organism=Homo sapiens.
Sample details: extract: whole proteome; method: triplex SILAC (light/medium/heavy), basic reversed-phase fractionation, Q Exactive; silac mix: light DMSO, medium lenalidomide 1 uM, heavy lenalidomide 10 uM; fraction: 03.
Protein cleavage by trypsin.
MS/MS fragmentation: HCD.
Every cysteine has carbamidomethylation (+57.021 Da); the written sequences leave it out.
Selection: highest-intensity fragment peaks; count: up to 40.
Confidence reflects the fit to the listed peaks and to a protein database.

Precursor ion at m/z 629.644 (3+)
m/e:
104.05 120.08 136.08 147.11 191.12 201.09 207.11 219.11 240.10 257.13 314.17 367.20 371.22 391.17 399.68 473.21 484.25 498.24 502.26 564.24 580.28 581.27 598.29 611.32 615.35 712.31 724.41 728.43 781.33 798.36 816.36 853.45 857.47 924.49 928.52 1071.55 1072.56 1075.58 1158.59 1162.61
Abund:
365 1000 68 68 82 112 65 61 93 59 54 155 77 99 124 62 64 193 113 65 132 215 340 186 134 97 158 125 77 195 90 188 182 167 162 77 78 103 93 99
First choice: QQLNNMSFAEIIMGYK 0.99
PTMs: none
Formula: C83H131N21O25S2
Cleavages seen: 12 of 15
From protein: Signal transducer and activator of transcription 3 (STAT3, P40763)
Protein positions: 643-658
Organism: Homo sapiens
Precursor neutral mass: 1885.910 Da
Order not fixed by the main ion series: L3-N4, G14-Y15
Fragment assignments:
147.11 y1+
367.20 y3+
498.24 y4+
611.32 y5+
724.41 y6+
853.45 y7+
924.49 y8+
1071.55 y9+
1158.59 y10+
257.13 b2+
484.25 b4+
598.29 b5+
816.36 b7+
240.10 b2-NH3+
580.28 b5-H2O+
581.27 b5-NH3+
712.31 b6-NH3+
798.36 b7-H2O+
191.12 internal FA-CO
201.09 internal AE
219.11 internal FA
314.17 internal AEI
104.05 M immonium
120.08 F immonium
136.08 Y immonium